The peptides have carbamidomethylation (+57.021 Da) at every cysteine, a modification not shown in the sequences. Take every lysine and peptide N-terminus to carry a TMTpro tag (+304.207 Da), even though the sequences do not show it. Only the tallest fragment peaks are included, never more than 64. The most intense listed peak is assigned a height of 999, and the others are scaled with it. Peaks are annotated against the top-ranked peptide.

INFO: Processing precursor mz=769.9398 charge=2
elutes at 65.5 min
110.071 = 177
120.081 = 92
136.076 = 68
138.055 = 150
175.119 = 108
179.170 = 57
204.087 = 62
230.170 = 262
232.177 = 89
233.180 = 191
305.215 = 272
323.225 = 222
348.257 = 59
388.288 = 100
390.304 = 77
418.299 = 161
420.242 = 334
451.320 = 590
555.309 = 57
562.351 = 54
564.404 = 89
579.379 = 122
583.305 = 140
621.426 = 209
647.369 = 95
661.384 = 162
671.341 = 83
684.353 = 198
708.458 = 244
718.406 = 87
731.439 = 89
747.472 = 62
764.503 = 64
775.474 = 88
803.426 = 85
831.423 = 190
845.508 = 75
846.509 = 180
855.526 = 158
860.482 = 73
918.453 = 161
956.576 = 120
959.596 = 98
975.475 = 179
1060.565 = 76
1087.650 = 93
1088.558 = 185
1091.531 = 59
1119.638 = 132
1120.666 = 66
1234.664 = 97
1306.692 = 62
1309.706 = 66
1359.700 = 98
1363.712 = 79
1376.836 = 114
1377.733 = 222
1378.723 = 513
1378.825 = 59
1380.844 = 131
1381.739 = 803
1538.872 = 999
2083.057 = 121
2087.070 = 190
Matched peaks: 451.320 y1, 564.404 y2, 621.426 y3, 708.458 y4, 855.526 y5, 956.576 y6, 1119.638 y7, 420.242 b1, 583.305 b2, 684.353 b3, 831.423 b4, 918.453 b5, 975.475 b6, 1088.558 b7, 555.309 a2, 803.426 a4, 1060.565 a7, 1538.872 parent, 120.081 F immonium, 136.076 Y immonium, 305.215 intact tag
Match: DYTFSGLK, 0.99
Mods: only the fixed ones | Elemental formula: C59[13C]14H113N11[15N]4O20 | Calculated mass: 1537.8637 Da | Mass error: +0.8 ppm | Intensity explained: 44% | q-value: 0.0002 | Precursor neutral mass: 1537.865 Da

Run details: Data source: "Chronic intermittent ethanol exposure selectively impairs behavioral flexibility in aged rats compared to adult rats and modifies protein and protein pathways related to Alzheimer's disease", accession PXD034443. The sample was prepared from Rattus norvegicus. Experimental condition: material: hippocampus; time: aged (70 weeks old at start); tmt mix: ethanol gavage and water gavage rats; fraction: 9. Digestion of the proteins employed trypsin. MS used: Q Exactive HF.